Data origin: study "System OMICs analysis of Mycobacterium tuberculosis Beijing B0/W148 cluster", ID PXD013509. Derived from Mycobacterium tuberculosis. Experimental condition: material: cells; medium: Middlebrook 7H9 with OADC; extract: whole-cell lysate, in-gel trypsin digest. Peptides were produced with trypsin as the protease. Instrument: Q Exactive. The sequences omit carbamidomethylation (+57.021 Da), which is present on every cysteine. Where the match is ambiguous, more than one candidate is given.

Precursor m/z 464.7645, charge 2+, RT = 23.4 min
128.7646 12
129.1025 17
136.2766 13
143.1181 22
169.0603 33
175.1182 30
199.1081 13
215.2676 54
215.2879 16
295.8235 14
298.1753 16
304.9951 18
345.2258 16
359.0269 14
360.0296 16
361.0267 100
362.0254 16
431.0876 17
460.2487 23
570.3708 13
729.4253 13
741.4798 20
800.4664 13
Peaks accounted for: 175.1182 is y1, 345.2258 is y3, 460.2487 is y4, 729.4253 is y7, 800.4664 is y8
Peptide matches:
1) QAGLVDAVR (99%)
Mods: none
Theoretical neutral mass: 927.5138 Da
Precursor mass error: +0.7 ppm
Bonds covered: 5 of 8
Organism: Mycobacterium tuberculosis
Neutral mass: 927.514 Da
Residues whose order the peaks leave open: G3-V5, A7-V8